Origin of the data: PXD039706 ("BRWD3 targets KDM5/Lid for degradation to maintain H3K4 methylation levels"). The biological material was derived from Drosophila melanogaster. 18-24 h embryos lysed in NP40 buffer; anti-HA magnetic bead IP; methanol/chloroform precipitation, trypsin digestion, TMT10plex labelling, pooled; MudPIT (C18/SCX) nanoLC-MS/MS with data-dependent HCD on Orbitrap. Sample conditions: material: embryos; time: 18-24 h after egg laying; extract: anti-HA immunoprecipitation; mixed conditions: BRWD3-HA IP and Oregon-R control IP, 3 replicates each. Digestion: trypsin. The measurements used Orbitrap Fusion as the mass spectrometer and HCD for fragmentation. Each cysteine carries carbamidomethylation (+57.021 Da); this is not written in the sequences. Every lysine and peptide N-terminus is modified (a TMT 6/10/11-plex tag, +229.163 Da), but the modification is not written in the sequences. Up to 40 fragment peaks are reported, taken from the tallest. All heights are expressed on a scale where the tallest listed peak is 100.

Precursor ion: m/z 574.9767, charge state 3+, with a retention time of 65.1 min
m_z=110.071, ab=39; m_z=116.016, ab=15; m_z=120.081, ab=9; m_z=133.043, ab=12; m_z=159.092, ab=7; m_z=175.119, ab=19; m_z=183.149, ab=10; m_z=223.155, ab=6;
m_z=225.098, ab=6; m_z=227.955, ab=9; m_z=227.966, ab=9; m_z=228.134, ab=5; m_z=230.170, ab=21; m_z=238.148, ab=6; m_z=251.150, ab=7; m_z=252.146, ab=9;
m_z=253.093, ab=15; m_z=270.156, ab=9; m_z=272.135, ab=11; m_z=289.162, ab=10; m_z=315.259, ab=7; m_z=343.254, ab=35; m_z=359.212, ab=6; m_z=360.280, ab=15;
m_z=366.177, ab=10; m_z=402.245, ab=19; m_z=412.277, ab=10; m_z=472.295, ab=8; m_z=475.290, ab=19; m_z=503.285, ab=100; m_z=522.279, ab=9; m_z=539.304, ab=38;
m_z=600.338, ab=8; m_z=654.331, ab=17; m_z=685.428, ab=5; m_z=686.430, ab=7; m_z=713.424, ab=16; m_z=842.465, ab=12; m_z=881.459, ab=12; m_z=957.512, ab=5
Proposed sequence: LCPLENLDHINR (confidence 0.99)
PTMs: only the fixed ones
Theoretical neutral mass: 1721.9086 Da
Mass error: -0.2 ppm
Share of listed intensity explained: 79%
Bond coverage: 10 of 11
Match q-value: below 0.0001
From protein: Mitochondrial-processing peptidase subunit alpha (Mppa, Q7K3W2)
Neutral mass: 1721.908 Da
Order not fixed by the main ion series: N6-L7
Fragment assignments:
m/z 110.071: immonium H
m/z 133.043: immonium C(cam)
m/z 175.119: y1
m/z 223.155: int HI-CO
m/z 225.098: int DH-CO
m/z 228.134: int NL
m/z 230.170: tag ion
m/z 251.150: int HI
m/z 253.093: int DH
m/z 270.156: y4(2+)
m/z 272.135: y2-NH3
m/z 289.162: y2
m/z 315.259: a1
m/z 343.254: b1
m/z 366.177: int LDH
m/z 402.245: y3
m/z 475.290: a2
m/z 503.285: b2
m/z 522.279: y4-NH3
m/z 539.304: y4
m/z 600.338: b3
m/z 654.331: y5
m/z 685.428: a4
m/z 713.424: b4
m/z 842.465: b5
m/z 881.459: y7